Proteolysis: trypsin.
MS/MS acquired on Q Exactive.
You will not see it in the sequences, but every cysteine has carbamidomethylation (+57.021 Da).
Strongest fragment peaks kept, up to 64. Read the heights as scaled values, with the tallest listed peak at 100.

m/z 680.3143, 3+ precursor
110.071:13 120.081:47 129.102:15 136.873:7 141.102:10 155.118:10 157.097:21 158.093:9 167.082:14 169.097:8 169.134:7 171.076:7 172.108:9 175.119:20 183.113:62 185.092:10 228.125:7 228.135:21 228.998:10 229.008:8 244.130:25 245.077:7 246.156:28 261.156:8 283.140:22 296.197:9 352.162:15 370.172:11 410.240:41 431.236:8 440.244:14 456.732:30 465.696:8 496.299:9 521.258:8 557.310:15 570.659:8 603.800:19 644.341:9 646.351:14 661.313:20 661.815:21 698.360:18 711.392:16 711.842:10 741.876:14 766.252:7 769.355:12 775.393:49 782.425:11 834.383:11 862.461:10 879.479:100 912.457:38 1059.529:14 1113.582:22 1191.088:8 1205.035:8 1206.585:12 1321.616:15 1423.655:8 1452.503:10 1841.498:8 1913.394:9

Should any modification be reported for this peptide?
The answer is yes: deamidation on N8.

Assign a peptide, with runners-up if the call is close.
SGVQMNTN(+0.98)FFHETGLEAR
Match confidence: almost certain

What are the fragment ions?
y1 at 175.119, y2 at 246.156, y6 at 646.351, y7 at 775.393, y8 at 912.457, y8^2 at 456.732, y9 at 1059.529, y10 at 1206.585, y10^2 at 603.800, y11 at 1321.616, y11^2 at 661.313, y12^2 at 711.842, y14^2 at 834.383, b3 at 244.130, y1-NH3 at 158.093, y9-H2O^2 at 521.258, imm. H at 110.071, imm. F at 120.081, y11^2 isotope at 661.815

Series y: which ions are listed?
y1, y2, y6, y7, y8, y9, y10, y11, y12 and y14.

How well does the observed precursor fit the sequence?
Referenced to the computed m/z of 680.3144, the error is -0.2 ppm.